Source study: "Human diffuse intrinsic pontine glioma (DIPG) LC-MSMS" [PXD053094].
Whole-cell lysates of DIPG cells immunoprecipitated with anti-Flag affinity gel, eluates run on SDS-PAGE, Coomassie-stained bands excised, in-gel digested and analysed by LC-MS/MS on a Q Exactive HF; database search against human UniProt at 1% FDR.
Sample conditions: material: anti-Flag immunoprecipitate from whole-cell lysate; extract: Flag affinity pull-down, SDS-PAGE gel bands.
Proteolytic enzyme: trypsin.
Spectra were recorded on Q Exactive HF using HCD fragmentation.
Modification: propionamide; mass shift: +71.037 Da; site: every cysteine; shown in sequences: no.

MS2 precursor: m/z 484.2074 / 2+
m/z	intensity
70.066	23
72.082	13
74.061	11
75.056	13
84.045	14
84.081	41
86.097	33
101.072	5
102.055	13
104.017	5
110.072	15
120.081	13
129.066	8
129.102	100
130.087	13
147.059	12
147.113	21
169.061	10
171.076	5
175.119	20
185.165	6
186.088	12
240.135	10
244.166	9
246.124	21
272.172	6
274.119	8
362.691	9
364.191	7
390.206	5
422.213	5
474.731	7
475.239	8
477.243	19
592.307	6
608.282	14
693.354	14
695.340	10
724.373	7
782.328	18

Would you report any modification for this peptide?
No, there is none to report.

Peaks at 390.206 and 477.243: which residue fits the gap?
The gap comes to 87.037. The residue that fits is serine (S), residue mass 87.032.

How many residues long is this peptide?
The peptide is 9 residues long.

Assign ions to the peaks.
- Q-NH3 immonium, 84.045
- Q immonium, 101.072
- b2-NH3, 169.061
- y1, 175.119
- b2, 186.088
- y4, 390.206
- y5, 477.243
- y6, 608.282
- y7, 782.328

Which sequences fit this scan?
GQCMSGASR
Conf.: 0.99
Other possibilities: none in contention

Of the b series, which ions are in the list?
b2.

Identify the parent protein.
A-kinase anchor protein 8-like (AKAP8L, Q9ULX6), residues 209 to 217.